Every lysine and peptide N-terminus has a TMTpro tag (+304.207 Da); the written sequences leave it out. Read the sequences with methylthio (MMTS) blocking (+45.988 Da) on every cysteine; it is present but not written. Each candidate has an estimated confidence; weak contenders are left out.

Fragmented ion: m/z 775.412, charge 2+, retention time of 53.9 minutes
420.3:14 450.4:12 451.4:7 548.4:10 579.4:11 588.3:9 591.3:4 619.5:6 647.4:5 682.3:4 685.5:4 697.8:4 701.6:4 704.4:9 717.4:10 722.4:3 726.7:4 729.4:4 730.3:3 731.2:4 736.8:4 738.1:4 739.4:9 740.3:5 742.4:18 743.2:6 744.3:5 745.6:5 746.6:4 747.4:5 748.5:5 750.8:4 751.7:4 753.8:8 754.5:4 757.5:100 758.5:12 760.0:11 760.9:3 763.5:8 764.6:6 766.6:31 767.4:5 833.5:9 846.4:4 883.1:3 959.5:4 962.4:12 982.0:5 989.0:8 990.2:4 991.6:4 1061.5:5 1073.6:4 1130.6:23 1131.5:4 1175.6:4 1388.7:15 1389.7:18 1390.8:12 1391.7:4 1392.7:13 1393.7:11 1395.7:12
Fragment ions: 588.3: y5 | 717.4: y6 | 846.4: y7 | 959.5: y8 | 1073.6: y9 | 1130.6: y10 | 420.3: b1 | 591.3: b3 | 704.4: b4 | 833.5: b5 | 962.4: b6 | 1061.5: b7 | 1175.6: b8 | 766.6: p-18^2+ | 1131.5: y10 iso1
Proposed peptide: DGNIEEVNSLR
Confidence: 99%
Chemical formula: C58[13C]7H109N17[15N]2O24; Theoretical neutral mass: 1548.8068 Da; Matched intensity: 25%; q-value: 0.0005; Source protein: Serine-rich coiled-coil domain-containing protein 1 (CCSER1, Q9C0I3); Position in protein: 479-489

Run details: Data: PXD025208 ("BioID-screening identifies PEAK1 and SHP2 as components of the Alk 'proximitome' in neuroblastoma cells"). Sample origin: Homo sapiens. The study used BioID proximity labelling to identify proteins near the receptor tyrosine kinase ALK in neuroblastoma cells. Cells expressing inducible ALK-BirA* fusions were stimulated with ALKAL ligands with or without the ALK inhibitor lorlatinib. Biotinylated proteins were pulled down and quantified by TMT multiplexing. Experimental condition: strain: neuroblastoma cell line expressing inducible ALK-BirA*; material: cells; extract: streptavidin pull-down of biotinylated proteins. The proteins underwent trypsin digestion. The spectra come from Orbitrap Fusion Lumos, and fragmentation was by CID. Fragment m/z values are accurate only to about 0.5.